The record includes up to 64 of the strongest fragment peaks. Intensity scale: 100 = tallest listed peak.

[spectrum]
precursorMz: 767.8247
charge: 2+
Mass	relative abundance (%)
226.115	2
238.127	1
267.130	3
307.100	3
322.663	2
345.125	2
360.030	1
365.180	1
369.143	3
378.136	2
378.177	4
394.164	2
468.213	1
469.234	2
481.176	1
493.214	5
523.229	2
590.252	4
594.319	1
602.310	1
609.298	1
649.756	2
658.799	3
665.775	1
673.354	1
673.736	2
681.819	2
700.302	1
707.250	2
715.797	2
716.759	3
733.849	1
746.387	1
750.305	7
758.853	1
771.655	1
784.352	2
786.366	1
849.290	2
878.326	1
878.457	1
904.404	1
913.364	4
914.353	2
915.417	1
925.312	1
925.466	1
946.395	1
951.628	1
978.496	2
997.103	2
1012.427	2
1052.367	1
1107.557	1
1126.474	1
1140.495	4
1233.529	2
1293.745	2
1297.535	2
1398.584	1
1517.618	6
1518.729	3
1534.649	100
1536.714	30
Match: HQEQVYC(cam)PDC(cam)AK (90%)
PTMs: carbamidomethylation on C7 and carbamidomethylation on C10
Chemical formula: C63H95N19O22S2
Theoretical neutral mass: 1533.6340 Da
Error: +0.5 ppm
Explained intensity: 53%
Cleavages seen: 7 of 11
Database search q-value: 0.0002
Stretches of unproven order: H1-E3, C10-K12
Explained peaks: 378.177 = y3 +C(cam)AK | 493.214 = y4 +D | 590.252 = y5 +P | 750.305 = y6 +C(cam) | 913.364 = y7 +Y | 1012.427 = y8 +V | 1140.495 = y9 +Q | 523.229 = b4 | 378.136 = b3-NH3 | 238.127 = a2 | 1534.649 = precursor

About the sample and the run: The sample was taken from Homo sapiens. Proteins were digested with trypsin. Instrument | timsTOF Pro. Charge deconvolution was applied to those fragments whose charge was readable.